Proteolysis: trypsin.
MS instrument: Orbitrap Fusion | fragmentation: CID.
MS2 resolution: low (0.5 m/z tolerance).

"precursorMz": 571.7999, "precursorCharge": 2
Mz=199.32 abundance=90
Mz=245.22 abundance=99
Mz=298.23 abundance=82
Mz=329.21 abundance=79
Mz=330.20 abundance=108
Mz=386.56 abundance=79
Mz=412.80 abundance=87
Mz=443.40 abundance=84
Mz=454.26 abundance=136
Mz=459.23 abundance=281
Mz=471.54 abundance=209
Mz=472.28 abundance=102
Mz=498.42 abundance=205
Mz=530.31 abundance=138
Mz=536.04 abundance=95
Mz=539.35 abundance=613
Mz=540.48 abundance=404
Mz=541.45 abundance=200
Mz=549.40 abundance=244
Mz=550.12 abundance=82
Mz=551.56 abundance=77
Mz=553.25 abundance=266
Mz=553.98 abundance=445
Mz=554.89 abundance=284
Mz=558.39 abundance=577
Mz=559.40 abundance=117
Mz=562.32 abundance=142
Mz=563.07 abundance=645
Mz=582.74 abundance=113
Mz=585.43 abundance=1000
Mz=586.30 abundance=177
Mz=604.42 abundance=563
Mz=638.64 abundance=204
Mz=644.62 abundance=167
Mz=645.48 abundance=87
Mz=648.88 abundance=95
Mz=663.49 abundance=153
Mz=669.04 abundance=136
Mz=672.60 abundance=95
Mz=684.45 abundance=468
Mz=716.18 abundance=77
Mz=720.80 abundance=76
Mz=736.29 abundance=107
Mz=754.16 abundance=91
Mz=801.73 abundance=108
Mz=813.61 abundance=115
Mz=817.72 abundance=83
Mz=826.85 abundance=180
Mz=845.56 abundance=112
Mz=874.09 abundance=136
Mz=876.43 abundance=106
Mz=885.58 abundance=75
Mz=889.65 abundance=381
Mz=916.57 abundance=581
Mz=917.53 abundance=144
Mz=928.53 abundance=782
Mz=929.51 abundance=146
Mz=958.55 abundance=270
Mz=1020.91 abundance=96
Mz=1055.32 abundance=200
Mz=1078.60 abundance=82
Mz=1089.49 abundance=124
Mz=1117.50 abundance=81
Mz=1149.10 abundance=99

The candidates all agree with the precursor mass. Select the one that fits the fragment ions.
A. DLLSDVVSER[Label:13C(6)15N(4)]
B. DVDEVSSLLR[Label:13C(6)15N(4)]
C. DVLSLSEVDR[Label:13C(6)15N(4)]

DVDEVSSLLR[Label:13C(6)15N(4)], labeled B.

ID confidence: very strong
What each peak is: 298.23 y2 | 498.42 y4 | 585.43 y5 | 684.45 y6 | 813.61 y7 | 928.53 y8 | 330.20 b3 | 459.23 b4 | 558.39 b5 | 845.56 b8 | 958.55 b9 | 530.31 a5 | 563.07 precursor-H2O 2+ | 559.40 b5 M+1 | 586.30 y5 M+1 | 929.51 y8 M+1